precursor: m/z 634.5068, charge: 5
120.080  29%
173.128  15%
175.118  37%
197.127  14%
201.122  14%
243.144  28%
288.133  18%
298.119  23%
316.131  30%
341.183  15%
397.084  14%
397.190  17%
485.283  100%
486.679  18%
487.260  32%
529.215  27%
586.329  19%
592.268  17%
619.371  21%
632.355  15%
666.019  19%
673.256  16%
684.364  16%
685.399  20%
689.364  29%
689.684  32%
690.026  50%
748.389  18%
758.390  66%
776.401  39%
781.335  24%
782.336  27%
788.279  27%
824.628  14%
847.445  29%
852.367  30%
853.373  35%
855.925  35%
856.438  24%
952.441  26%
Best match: HFDGSEDNSLAATLSEKPSQTHMVVPSQR
Conf.: 90%
Mods: none | Precursor error: +1.1 ppm | Share of listed intensity explained: 25% | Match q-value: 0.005 | Protein match: Trifunctional UDP-glucose 4,6-dehydratase/UDP-4-keto-6-deoxy-D-glucose 3,5-epimerase/UDP-4-keto-L-rhamnose-reductase RHM1 (RHM1, Q9SYM5) | Location: 347-375 | Species: Arabidopsis thaliana | Measured neutral mass: 3167.498 Da
Annotated peaks:
  175.118 y1
  487.260 y4
  586.329 y5
  685.399 y6
  855.925 y15^2+
  666.019 y18^3+
  689.684 y19^3+
  673.256 b6
  788.279 b7
  120.080 immonium F

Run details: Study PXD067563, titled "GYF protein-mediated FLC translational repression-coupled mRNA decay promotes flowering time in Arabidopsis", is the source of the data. Source organism: Arabidopsis thaliana. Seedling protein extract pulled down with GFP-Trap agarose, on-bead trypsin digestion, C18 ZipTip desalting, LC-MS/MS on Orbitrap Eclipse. Recorded for this sample: material: seedlings; time: 1 week old; genotype: gyf-1 complemented with pGYF1-GYF1-GFP; treatment: GFP-Trap pull-down; extract: GFP-Trap immunoprecipitate, on-bead digest. The proteins had been digested by trypsin. The fragmentation method was HCD, and the measurements were made on Orbitrap Eclipse.